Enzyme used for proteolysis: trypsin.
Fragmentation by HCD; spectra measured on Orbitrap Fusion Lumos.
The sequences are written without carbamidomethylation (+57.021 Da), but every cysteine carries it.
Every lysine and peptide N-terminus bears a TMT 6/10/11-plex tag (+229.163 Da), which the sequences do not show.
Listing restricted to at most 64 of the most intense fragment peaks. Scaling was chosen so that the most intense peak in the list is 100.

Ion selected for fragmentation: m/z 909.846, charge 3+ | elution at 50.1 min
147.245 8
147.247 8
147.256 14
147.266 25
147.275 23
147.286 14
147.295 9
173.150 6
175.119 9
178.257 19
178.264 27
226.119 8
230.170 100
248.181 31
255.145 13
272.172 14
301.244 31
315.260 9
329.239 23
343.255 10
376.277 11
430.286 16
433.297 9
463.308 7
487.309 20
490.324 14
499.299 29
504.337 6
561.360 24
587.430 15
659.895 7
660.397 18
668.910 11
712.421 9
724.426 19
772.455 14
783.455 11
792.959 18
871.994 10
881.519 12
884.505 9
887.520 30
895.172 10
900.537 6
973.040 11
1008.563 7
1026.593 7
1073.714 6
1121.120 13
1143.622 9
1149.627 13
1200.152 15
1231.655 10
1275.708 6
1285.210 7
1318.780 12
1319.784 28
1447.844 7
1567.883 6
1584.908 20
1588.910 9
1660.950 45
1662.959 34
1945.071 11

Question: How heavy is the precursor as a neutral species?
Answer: In daltons, 2726.516, from (m/z − 1.00728) × 3.

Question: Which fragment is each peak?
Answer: 376.277 -> y1 +K; 433.297 -> y2 +G; 504.337 -> y3 +A; 887.520 -> y7; 1275.708 -> y10 +TMR; 1584.908 -> y13 +PLV; 792.959 -> y13(2+); 871.994 -> y15(2+) +GT; 1945.071 -> y17 +TT; 973.040 -> y17(2+); 1008.563 -> y18(2+) +A; 1121.120 -> y20(2+) +PQ; 1149.627 -> y21(2+) +G; 1200.152 -> y22(2+) +T; 329.239 -> b1 +V; 430.286 -> b2 +T; 487.309 -> b3 +G; 712.421 -> b5 +PQ; 783.455 -> b6 +A; 884.505 -> b7 +T; 1143.622 -> b10 +TGT; 772.455 -> y6-H2O; 1026.593 -> y8-NH3; 1567.883 -> y13-NH3; 301.244 -> a1; 230.170 -> tag ion

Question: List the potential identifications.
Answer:
  VTGPQATTGTPLVTMRPASQAGK: firm, 99%

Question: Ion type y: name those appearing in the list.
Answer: y1, y2, y3, y7, y10, y13, y15, y17, y18, y20, y21 and y22.